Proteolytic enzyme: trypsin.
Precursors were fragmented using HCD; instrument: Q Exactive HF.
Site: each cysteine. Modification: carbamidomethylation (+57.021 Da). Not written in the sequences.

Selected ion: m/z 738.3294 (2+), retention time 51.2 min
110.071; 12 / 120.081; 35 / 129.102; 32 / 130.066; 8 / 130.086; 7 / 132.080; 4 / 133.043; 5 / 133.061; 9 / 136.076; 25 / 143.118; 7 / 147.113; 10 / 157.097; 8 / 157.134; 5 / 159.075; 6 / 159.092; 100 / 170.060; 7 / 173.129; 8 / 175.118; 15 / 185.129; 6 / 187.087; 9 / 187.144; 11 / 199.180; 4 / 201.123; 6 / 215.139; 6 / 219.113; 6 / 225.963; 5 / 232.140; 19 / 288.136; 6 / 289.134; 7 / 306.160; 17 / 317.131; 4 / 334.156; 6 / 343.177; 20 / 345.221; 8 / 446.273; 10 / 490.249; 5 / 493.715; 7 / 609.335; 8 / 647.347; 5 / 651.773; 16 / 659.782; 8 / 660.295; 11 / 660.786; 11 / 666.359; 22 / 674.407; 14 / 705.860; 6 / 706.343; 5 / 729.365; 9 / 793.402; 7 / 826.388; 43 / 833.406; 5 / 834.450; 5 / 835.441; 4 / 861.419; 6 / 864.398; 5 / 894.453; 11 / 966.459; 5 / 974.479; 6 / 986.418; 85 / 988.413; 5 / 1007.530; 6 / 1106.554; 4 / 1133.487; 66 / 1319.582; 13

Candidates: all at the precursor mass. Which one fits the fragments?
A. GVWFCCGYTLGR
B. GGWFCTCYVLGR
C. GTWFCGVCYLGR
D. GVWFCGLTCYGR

(A)
Totals of matched b and y ions: 15 for A, 3 for B, 4 for C and 11 for D.

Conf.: very high
Assignments: y1 175.118, y2 232.140, y3 345.221, y4 446.273, y5 609.335, y6 666.359, y7 826.388, y8 986.418, y8^2 493.715, y9 1133.487, y10 1319.582, y10^2 660.295, b2 157.097, b3 343.177, b4 490.249, y10-NH3^2 651.773, a2 129.102, int(TL-CO) 187.144, int(TL) 215.139, int(WF-CO) 306.160, int(WF) 334.156, immonium F 120.081, immonium C(cam) 133.043, immonium Y 136.076, immonium W 159.092